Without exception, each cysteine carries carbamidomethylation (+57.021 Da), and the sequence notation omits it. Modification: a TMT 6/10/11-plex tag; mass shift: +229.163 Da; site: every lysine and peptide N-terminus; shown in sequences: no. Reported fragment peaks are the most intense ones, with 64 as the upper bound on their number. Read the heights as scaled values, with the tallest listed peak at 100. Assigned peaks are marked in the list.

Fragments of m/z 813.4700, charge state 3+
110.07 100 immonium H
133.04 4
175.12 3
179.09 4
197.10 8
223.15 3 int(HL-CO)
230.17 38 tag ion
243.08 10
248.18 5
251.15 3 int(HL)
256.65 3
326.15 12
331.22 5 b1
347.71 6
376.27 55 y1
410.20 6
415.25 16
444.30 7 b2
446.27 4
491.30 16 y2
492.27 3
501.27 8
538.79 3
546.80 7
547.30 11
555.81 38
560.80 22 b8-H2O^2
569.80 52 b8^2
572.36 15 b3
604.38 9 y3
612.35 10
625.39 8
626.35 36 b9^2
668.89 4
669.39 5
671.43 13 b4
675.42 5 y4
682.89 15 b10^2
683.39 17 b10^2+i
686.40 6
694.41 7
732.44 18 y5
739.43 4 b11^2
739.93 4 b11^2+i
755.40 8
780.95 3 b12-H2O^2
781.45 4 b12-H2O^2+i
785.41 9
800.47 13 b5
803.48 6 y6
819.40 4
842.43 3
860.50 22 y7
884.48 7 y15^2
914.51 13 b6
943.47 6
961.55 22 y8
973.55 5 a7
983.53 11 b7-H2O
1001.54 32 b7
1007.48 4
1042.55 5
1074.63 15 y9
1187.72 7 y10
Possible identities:
1) TIQVENSHLILTGAGALN(deam)K: very high
PTMs: deamidation on N18
Explained intensity: 72%
Taxon: Mus musculus
Measured neutral mass: 2437.388 Da

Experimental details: Sample: Mus musculus. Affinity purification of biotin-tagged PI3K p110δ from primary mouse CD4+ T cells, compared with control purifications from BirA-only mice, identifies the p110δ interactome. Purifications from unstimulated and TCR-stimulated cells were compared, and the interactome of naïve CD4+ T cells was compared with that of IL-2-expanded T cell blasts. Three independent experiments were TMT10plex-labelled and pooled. Experimental condition: material: CD4+ T cell blasts; extract: streptavidin affinity purification; mixed: p110δ-AviTag vs control pull-down, unstimulated vs TCR-stimulated. enzyme=trypsin. Instrument: Q Exactive Plus (fragmentation by HCD).